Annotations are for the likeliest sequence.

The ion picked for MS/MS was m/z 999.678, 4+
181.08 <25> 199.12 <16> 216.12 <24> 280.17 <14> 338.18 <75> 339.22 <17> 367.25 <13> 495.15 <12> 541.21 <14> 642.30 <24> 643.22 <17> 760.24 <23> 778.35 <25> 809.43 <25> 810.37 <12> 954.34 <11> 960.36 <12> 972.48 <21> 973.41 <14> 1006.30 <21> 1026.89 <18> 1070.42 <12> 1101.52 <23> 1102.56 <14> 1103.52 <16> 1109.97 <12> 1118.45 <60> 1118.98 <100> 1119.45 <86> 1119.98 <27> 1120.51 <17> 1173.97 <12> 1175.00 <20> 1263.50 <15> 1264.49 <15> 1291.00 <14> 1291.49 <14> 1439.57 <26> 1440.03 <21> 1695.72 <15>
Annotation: y2 +YR (338.18), y7 (809.43), y8 +Y (972.48), y9 +M (1103.52), y10 +C[Carbamidomethyl] (1263.50), y14 (1695.72), y18^2 (1026.89), y19^2 +S (1070.42), y20^2 +P (1118.45), y23^2 +SQE (1291.00), y26^2 +PTV (1439.57), b8 (778.35), b10 +VE (1006.30), b11 +L (1119.45), b8-H2O (760.24), b11-H2O (1101.52), y21-H2O^2 or y33^3 (1173.97), y7 M+1 (810.37), y8 M+1 (973.41), b11-H2O M+1 (1102.56), y10 M+1 (1264.49)
Candidate: C[Carbamidomethyl]SETGGSVVELPTVSQEPSGPSDSETDC[Carbamidomethyl]MYGNGKDYR, 90%
Formula: C162H251N45O67S3
Share of listed intensity explained: 57%
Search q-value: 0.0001
Protein: Plasminogen (Plg, P20918)
Residues: 454-490
Organism: Mus musculus
Neutral mass: 3994.683 Da
Residues whose order the peaks leave open: C1-V8, V9-E10, P12-V14, S15-E17, G20-D23, S24-D27, G31-D35, Y36-R37

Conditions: This one is from Mus musculus. Digestion was done with trypsin. Fragment masses are of low resolution, good to about 0.5 m/z.